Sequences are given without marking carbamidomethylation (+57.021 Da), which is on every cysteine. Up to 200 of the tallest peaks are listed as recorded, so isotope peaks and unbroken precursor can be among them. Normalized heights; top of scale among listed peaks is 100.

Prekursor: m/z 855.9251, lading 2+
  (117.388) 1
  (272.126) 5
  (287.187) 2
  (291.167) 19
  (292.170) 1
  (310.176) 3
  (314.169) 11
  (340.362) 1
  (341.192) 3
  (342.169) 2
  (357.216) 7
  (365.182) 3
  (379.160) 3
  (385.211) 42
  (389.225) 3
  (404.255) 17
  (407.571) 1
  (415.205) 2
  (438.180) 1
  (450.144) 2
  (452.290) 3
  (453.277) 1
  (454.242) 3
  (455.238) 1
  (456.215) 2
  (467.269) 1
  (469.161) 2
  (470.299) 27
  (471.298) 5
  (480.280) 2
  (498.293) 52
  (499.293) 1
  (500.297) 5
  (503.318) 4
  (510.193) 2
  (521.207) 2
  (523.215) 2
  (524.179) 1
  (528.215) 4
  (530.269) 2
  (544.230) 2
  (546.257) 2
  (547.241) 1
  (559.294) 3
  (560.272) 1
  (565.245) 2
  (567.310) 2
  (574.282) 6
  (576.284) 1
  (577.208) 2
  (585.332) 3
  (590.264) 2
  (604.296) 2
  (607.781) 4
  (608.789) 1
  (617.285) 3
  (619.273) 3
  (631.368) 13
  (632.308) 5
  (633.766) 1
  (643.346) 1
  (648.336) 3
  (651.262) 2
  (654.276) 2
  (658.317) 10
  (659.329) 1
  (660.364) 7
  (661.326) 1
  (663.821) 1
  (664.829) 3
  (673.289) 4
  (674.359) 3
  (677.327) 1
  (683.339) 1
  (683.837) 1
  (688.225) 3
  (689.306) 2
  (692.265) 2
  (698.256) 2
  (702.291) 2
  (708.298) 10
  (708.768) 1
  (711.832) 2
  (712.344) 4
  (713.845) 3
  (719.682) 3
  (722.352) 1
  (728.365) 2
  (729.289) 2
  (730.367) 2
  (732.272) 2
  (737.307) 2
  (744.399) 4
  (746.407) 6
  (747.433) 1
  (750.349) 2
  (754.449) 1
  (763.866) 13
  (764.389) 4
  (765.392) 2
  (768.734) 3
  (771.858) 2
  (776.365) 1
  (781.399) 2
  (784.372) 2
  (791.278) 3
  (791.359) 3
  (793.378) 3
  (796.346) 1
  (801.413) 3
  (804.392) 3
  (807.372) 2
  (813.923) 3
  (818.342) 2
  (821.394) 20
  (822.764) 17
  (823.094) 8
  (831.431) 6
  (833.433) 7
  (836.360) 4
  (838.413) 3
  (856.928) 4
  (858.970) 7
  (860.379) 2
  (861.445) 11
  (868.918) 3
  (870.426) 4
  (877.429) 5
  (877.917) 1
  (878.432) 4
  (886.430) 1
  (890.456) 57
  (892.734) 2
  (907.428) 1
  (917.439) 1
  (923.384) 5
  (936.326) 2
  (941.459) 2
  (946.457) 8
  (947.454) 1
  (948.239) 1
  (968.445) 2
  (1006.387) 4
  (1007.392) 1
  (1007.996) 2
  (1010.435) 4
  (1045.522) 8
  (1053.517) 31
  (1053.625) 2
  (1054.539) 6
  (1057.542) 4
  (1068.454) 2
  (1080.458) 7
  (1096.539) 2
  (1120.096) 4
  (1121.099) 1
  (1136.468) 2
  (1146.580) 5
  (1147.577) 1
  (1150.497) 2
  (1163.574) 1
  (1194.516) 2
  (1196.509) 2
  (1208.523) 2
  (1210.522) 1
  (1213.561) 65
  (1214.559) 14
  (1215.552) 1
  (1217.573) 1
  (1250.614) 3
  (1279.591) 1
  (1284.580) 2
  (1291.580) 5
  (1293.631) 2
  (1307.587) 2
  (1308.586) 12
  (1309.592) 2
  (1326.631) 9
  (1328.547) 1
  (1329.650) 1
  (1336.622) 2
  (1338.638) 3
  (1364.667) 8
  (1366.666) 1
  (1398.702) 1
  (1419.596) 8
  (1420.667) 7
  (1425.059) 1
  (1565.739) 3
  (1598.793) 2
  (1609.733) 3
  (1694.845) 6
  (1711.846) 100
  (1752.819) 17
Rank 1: LAEAICYGSDQVISGK, 0.70; alternatively IAEAICYGSDQVISGK, 0.30
Leucine and isoleucine cannot be told apart here.
Interpreted peaks (first sequence): AEA internal = 272.126 | y_3 = 291.167 | y_3 M+1 = 292.170 | b_3 = 314.169 | b_4 = 385.211 | y_4 = 404.255 | a_5 = 470.299 | a_5 M+1 = 471.298 | b_5-H2O = 480.280 | b_5 = 498.293 | b_5 M+1 = 499.293 | y_5 = 503.318 | y_6 = 631.368 | b_6 = 658.317 | y_12++ = 663.821 | y_7 = 746.407 | y_14++ = 763.866 | b_7 = 821.394 | y_8 = 833.433 | b_8-H2O = 860.379 | y_9 = 890.456 | y_10 = 1053.517 | b_10 = 1080.458 | y_11-NH3 = 1196.509 | b_11 = 1208.523 | y_11 = 1213.561 | y_11 M+1 = 1214.559 | y_11 M+2 = 1215.552 | a_12 = 1279.591 | b_12 = 1307.587 | y_12 = 1326.631 | b_13 = 1420.667

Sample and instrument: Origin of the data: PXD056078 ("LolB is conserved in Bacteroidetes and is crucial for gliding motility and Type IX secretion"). The sample under study is from Flavobacterium johnsoniae. Protease used: trypsin. Measured on timsTOF Pro.